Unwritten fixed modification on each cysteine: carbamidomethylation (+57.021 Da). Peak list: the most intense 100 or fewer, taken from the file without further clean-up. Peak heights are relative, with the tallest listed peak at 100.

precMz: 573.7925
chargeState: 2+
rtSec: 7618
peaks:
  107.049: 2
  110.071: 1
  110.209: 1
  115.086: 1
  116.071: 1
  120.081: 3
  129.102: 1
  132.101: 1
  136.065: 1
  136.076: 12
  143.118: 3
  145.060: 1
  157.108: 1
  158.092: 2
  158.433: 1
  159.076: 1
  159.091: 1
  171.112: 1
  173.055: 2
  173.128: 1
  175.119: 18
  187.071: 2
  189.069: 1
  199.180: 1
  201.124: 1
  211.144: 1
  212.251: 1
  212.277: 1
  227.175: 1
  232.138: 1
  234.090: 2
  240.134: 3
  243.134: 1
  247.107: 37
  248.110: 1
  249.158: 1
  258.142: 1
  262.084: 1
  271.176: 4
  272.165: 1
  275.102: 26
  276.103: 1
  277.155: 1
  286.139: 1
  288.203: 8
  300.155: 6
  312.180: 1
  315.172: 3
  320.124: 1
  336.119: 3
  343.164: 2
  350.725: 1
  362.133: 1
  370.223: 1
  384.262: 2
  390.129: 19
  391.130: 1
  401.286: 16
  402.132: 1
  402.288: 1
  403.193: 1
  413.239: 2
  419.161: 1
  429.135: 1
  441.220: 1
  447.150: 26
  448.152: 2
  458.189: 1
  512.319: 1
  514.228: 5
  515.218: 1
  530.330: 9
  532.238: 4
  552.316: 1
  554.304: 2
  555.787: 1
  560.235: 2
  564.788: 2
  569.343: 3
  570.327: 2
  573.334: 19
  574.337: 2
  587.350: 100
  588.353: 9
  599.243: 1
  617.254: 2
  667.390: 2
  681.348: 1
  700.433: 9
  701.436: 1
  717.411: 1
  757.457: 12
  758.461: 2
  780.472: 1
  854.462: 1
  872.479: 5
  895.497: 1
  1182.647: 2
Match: (-17.03)-QYDGLGELLR [secure, 99%]
PTMs: cyclisation to pyroglutamate on the N-terminus; Calculated monoisotopic mass: 1145.5717 Da; Mass error: -1.1 ppm; Matched intensity: 82%; Cleavages seen: 8 of 9; Observed mass: 1145.570 Da
What each peak is: y1 at 175.12, y2 at 288.20, y3 at 401.29, y4 at 530.33, y5 at 587.35, y6 at 700.43, y6++ at 350.73, y7 at 757.46, y8 at 872.48, b2 at 275.10, b3 at 390.13, b4 at 447.15, b5 at 560.24, b6 at 617.25, y1-H2O at 157.11, y1-NH3 at 158.09, y2-NH3 at 271.18, y3-NH3 at 384.26, y4-H2O at 512.32, y5-H2O at 569.34, y5-NH3 at 570.33, y7-H2O++ at 370.22, b4-H2O at 429.14, b6-H2O at 599.24, a2 at 247.11, a3 at 362.13, a5 at 532.24, precursor-H2O++ at 564.79, internal GL-CO at 143.12, internal DG-CO at 145.06, internal GE-CO at 159.08, internal GL at 171.11, internal DG at 173.06, internal GE at 187.07, internal LL-CO at 199.18, internal LL at 227.18, internal EL at 243.13, internal DGL at 286.14, internal LGE at 300.16, internal YDG at 336.12, internal LGEL at 413.24, imm Y at 136.08, a2 M+1 at 248.11, b2 M+1 at 276.10, b3 M+1 at 391.13, y3 M+1 at 402.29, b4 M+1 at 448.15, y5 M+1 at 588.35, y6 M+1 at 701.44, y7 M+1 at 758.46

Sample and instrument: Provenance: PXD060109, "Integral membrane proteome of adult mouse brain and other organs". This one is from Mus musculus. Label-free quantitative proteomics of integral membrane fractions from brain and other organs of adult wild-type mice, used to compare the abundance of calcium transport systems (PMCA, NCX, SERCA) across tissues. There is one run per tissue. Proteins were cut into peptides with trypsin.